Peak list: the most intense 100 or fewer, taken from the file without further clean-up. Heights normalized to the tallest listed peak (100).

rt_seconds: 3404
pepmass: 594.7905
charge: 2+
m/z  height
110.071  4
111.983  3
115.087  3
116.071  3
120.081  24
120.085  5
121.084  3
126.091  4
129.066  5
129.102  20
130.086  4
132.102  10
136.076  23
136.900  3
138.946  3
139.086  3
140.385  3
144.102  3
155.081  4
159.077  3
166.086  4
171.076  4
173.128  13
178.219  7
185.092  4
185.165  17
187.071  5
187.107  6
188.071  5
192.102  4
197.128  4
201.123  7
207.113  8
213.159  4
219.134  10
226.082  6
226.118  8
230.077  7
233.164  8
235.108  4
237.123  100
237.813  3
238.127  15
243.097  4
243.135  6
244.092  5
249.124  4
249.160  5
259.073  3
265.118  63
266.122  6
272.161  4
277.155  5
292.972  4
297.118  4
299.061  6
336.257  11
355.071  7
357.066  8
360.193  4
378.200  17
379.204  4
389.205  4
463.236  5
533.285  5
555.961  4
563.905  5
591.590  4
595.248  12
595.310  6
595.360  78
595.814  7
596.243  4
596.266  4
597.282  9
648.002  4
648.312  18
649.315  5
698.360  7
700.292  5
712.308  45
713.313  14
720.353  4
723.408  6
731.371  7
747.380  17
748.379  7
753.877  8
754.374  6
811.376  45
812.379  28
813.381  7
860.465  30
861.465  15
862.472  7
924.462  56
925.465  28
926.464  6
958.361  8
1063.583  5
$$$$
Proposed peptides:
1. TYLVDM[+15.9949]QRF (99%)
Theoretical neutral mass: 1187.5645 Da; Precursor mass error: +1.6 ppm; Explained intensity: 58%; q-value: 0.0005; Protein: Frizzled-2 (FZD2, Q14332); Position in protein: 265-273; Protein's organism: Homo sapiens; Measured neutral mass: 1187.566 Da
Matched peaks: {"166.086": "y1", "597.282": "y4", "712.308": "y5", "811.376": "y6", "924.462": "y7", "265.118": "b2", "378.200": "b3", "533.285": "y4-CH4SO", "648.312": "y5-CH4SO", "747.380": "y6-CH4SO", "860.465": "y7-CH4SO", "360.193": "b3-H2O", "237.123": "a2", "185.165": "internal LV-CO", "213.159": "internal LV", "249.160": "internal YL-CO", "277.155": "internal YL", "120.081": "F immonium", "136.076": "Y immonium", "121.084": "F immonium isotope", "238.127": "a2 isotope", "266.122": "b2 isotope", "379.204": "b3 isotope", "649.315": "y5-CH4SO isotope", "713.313": "y5 isotope", "748.379": "y6-CH4SO isotope", "812.379": "y6 isotope", "813.381": "y6 2nd isotope", "861.465": "y7-CH4SO isotope", "862.472": "y7-CH4SO 2nd isotope", "925.465": "y7 isotope", "926.464": "y7 2nd isotope"}

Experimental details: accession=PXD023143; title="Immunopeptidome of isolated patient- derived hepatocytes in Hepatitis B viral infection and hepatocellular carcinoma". The sample comes from Homo sapiens. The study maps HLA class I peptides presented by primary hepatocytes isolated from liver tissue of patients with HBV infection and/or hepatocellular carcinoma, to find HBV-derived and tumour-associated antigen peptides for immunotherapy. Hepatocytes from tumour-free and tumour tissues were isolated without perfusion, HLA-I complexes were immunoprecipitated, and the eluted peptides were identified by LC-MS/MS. Recorded for this sample: extract: HLA-I bound peptides (immunoprecipitation). These are peptides measured without any protease digest. The spectra come from Orbitrap Fusion Lumos, and fragmentation was by HCD.